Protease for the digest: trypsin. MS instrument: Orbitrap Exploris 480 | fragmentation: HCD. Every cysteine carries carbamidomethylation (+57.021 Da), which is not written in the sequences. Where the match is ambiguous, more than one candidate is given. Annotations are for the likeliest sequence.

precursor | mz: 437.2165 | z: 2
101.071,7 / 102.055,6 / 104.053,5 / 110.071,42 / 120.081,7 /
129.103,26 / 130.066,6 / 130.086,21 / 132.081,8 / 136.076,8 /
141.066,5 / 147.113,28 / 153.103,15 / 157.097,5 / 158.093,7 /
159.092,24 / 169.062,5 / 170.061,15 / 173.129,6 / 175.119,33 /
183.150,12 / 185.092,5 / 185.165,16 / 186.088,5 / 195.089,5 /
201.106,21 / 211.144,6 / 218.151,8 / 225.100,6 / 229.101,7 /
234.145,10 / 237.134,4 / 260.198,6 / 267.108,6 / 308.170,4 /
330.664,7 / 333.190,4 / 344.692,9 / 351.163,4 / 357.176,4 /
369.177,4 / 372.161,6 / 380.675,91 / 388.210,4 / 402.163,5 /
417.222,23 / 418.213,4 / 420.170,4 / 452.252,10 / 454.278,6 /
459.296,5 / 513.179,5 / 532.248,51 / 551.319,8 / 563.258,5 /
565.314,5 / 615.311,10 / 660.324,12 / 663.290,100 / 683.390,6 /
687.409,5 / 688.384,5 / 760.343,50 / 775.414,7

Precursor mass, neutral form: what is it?
It comes to 872.418 Da, via (m/z − 1.00728) × 2.

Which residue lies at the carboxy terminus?
Arginine (R).

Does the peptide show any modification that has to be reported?
No, none.

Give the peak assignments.
175.119 y1, 417.222 y3, 532.248 y4, 663.290 y5, 760.343 y6, 380.675 y6^2, 211.144 b2, 158.093 y1-NH3, 372.161 y6-NH3^2, 183.150 a2, 201.106 int PM-CO, 229.101 int PM, 101.071 Imm-Q, 104.053 Imm-M

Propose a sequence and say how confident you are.
  LPMDNQR | 0.98

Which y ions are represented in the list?
y1, y3, y4, y5 and y6.

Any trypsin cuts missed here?
No.

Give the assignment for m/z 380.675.
m/z 380.675 represents y6^2, namely the last 6 residues (PMDNQR), charge 2+.